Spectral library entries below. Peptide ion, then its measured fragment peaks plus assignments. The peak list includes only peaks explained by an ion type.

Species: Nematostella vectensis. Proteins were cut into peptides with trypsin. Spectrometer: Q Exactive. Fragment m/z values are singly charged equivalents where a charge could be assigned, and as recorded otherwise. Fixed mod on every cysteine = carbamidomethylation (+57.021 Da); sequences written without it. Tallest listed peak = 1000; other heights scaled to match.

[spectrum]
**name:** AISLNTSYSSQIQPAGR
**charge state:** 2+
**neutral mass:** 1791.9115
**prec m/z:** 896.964
M/Z|RA|label
136.076|25|imm. Y
157.134|113|a2
173.128|44|internal IS-CO
175.119|62|y1
185.129|143|b2
198.088|32|internal NT-H2O
201.124|35|internal IS
216.099|48|internal NT
226.117|25|internal QP
232.140|59|y2
244.166|44|a3
254.150|148|b3-H2O
272.161|113|b3
315.165|29|internal SLN
383.203|27|y4-NH3
400.230|1000|y4
528.291|193|y5
641.369|116|y6
856.463|138|y8
943.497|372|y9
1106.565|151|y10
1193.593|323|y11
1294.629|255|y12
Confidence in the match: high

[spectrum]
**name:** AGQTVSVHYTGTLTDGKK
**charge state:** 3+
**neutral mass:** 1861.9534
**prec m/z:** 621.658
M/Z|RA|label
129.066|208|b2
129.102|243|y1-H2O
130.086|50|y1-NH3
136.076|120|imm. Y
147.113|112|y1
173.128|76|internal TV-CO
186.088|114|internal GQ
186.124|85|internal GK
201.123|53|internal TV
215.139|73|internal TL
257.124|125|b3
301.128|40|internal HY
306.156|34|internal SVH-H2O
324.167|85|internal SVH
332.229|185|y3
340.163|78|b4-H2O
358.172|51|b4
487.229|32|internal SVHY
548.307|111|y5
601.810|59|y11-H2O 2+
660.353|81|y12 2+
661.382|59|y6
694.862|61|y13-H2O 2+
744.391|46|y14-H2O 2+
819.455|182|y8
887.948|84|y17-NH3 2+
920.502|301|y9
1065.562|48|y10-H2O
1083.570|314|y10
1220.626|646|y11
1406.724|635|y13
1505.792|468|y14
1588.829|187|y15-H2O
1606.839|1000|y15
1734.902|49|y16
1773.908|52|y17-H2O
1791.923|132|y17
Confidence in the match: high

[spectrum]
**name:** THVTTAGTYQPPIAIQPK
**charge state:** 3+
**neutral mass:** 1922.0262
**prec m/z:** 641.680
M/Z|RA|label
136.076|506|imm. Y
147.113|89|y1
183.149|146|internal PI-CO
211.144|62|internal PI
226.155|28|y2-H2O
239.114|254|b2
244.165|80|y2
282.182|29|internal PIA
292.128|75|internal YQ
338.181|169|b3
355.199|27|y3-NH3
376.192|54|b8-H2O 2+
379.234|27|internal PPIA
523.323|47|internal PIAIQ
556.347|77|y5
593.304|37|b6-H2O
620.379|138|internal PPIAIQ
628.347|52|y11 2+
751.373|272|b8-H2O
766.481|88|y7
769.387|155|b8
863.536|1000|y8
914.436|54|b9-H2O
932.455|52|b9
974.565|32|y9-NH3
1060.510|54|b10
Confidence in the match: high

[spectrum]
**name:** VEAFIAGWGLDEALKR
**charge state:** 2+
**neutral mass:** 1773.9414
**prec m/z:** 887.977
M/Z|RA|label
175.119|172|y1
201.123|78|a2
229.118|244|b2
300.155|398|b3
332.194|108|internal AFI
348.156|106|internal EAF
419.230|208|a4
447.223|169|b4
572.809|58|y10 2+
616.377|170|y5
731.404|70|y6
901.516|472|y8
1087.591|216|y9
1144.610|708|y10
1215.648|939|y11
1328.731|344|y12
1475.792|133|y13
1546.837|158|y14
1774.942|1000|precursor
Confidence in the match: high

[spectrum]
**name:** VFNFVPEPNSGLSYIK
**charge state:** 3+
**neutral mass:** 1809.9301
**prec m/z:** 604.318
M/Z|RA|label
129.102|150|y1-H2O
130.086|49|y1-NH3
136.076|268|imm. Y
143.118|97|internal GL-CO
147.113|179|y1
171.113|57|internal GL
199.108|234|internal PE-CO
201.123|86|internal LS
212.103|232|internal PN
219.149|300|a2
227.102|369|internal PE
234.124|182|internal FN-CO
247.144|181|b2
260.197|135|y2
262.118|309|internal FN
299.134|129|internal PNS
326.170|56|internal VPE
361.187|533|b3
409.188|218|internal FNF
481.256|231|y9-NH3 2+
508.256|379|b4
510.292|149|y4
579.327|56|a5
593.807|42|y11-H2O 2+
607.325|156|b5
680.395|183|y6
767.431|377|y7
881.471|275|y8
961.500|122|y9-NH3
978.525|1000|y9
Confidence in the match: high